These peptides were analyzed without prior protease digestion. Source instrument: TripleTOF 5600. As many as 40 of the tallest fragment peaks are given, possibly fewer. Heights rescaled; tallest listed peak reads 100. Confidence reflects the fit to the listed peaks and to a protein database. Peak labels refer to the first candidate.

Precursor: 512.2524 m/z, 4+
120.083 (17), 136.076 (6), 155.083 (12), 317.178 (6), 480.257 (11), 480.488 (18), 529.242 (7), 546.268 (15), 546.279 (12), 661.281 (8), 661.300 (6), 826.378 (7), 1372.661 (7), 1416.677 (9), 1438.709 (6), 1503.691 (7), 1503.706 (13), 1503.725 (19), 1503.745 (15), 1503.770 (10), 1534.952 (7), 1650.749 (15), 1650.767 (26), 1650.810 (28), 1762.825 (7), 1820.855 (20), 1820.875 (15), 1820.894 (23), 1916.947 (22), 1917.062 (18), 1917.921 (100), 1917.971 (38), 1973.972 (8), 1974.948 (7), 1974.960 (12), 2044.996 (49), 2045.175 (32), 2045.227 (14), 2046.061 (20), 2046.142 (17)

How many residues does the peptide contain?
17 residues.

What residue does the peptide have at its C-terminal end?
Residue: arginine (R).

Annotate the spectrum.
y4+	546.268
y5+ +D	661.281
y10+	1416.677
y11+ +S	1503.706
y12+ +F	1650.767
y14+ +GL	1820.875
y15+ +P	1917.921
y16+ +G	1974.960
y4-NH3+	529.242
F immonium	120.083
Y immonium	136.076

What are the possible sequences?
* AGPGLFSYIRHWDQNER, 0.99

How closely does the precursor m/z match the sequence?
With a calculated m/z of 512.2540, the error comes to -3.1 ppm.

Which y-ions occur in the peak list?
y4, y5, y10, y11, y12, y14, y15 and y16.